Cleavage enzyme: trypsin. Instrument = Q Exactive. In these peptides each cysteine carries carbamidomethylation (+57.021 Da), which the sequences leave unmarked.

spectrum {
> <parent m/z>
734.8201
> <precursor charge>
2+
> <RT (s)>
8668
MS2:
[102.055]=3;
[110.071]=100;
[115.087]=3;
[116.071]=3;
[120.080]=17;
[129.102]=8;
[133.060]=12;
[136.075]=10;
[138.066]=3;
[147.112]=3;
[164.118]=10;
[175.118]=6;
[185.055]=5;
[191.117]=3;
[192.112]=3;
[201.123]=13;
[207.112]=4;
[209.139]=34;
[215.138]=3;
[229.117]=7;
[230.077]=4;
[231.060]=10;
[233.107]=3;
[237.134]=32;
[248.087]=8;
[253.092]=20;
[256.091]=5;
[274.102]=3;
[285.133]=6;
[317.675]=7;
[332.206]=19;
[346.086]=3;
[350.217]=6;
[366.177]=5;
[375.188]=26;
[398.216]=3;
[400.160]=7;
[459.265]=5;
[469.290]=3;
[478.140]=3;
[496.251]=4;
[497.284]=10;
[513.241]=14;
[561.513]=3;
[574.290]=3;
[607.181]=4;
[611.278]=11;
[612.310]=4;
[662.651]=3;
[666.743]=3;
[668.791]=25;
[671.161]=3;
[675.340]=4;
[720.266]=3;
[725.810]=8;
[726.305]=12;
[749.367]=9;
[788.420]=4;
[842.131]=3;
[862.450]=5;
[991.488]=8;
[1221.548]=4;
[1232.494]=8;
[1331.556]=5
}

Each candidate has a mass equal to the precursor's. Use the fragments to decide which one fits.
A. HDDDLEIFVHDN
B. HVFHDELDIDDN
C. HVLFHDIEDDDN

(C)

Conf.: 0.99
What each peak is: 102.055 imm(E), 110.071 imm(H), 120.080 imm(F), 133.060 y1, 201.123 int. DI-CO, 209.139 a2, 229.117 int. DI, 230.077 y2-H2O, 231.060 y2-NH3, 237.134 b2, 248.087 y2, 253.092 int. HD, 285.133 int. FH, 332.206 b3-H2O, 346.086 y3-NH3, 350.217 b3, 366.177 int. HDI, 375.188 b6++, 398.216 int. LFH, 400.160 int. FHD, 469.290 a4, 478.140 y4, 496.251 b8++, 497.284 b4, 513.241 int. LFHD, 607.181 y5, 611.278 b10++, 668.791 b11++, 720.266 y6, 725.810 precursor-H2O++, 726.305 precursor-NH3++, 749.367 b6, 862.450 b7, 991.488 b8, 1221.548 b10, 1232.494 y10